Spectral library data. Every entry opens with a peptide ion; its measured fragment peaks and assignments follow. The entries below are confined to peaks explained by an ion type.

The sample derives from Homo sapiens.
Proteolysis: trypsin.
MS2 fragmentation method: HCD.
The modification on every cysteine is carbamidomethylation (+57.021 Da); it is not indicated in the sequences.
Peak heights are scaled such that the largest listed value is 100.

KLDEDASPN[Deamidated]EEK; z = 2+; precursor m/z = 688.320
1247.515 ... 27 (y11)
1230.492 ... 8 (y11-NH3)
1134.439 ... 48 (y10)
1100.464 ... 11 (b10)
1019.414 ... 10 (y9)
971.423 ... 26 (b9)
890.374 ... 17 (y8)
775.345 ... 13 (y7)
759.354 ... 27 (b7)
679.807 ... 31 (precursor-NH3 2+)
679.310 ... 22 (precursor-H2O 2+)
617.277 ... 51 (y5)
599.264 ... 12 (y5-H2O)
405.199 ... 27 (y3)
387.187 ... 23 (y3-H2O)
357.211 ... 9 (b3)
276.156 ... 35 (y2)
258.146 ... 26 (y2-H2O)
147.113 ... 33 (y1)
130.086 ... 9 (y1-NH3)
129.102 ... 100 (y1-H2O)
102.055 ... 18 (E immonium)
Estimated probability: 90%